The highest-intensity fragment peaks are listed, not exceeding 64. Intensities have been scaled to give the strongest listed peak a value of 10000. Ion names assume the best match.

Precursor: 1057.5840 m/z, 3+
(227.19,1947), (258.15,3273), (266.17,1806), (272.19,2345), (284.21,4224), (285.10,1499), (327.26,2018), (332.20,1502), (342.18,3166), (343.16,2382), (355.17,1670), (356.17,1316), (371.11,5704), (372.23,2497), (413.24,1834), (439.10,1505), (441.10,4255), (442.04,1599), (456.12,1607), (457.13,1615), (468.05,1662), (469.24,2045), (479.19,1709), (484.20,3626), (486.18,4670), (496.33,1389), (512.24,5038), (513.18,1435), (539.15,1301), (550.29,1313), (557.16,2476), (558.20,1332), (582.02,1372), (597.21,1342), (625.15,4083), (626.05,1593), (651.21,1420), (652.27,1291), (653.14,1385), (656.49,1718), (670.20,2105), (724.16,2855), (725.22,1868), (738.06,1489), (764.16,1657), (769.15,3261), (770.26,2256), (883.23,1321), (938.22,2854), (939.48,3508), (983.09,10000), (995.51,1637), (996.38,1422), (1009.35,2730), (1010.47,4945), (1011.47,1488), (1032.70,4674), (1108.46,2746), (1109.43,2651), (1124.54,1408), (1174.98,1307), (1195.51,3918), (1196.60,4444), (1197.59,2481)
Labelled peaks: {"332.20": "y3 +GKK", "479.19": "y4 +F", "550.29": "y5 +A", "651.21": "y6 +T", "764.16": "y7 +L", "938.22": "y9 +SS", "1009.35": "y10 +A", "1195.51": "y12 +SV", "1124.54": "y23 2+", "227.19": "b2 +LI", "284.21": "b3 +G", "355.17": "b4 +A", "484.20": "b5 +E", "995.51": "b10", "456.12": "a5", "939.48": "y28 3+ or b19 2+", "1108.46": "y11 or b11"}
Assignment: LIGAEPDEVAIVPSVSDALVSVASSLTAFGKK
Confidence: good
Not ruled out: n/a
Modified residues: none; Precursor error: +5.7 ppm; Bonds covered: 14 of 31; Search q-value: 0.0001; Protein: Uncharacterized aminotransferase YcbU (ycbU, P42253); Location: 68-99; Measured neutral mass: 3169.730 Da; Order not fixed by the main ion series: P6-V9, I11-V20, S21-V22, G30-K32

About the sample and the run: The biological source of the sample is Bacillus subtilis subsp. subtilis NCIB 3610 = ATCC 6051 = DSM 10. Digest: trypsin. Fragmentation was carried out by HCD. Fragment m/z values are accurate only to about 0.5.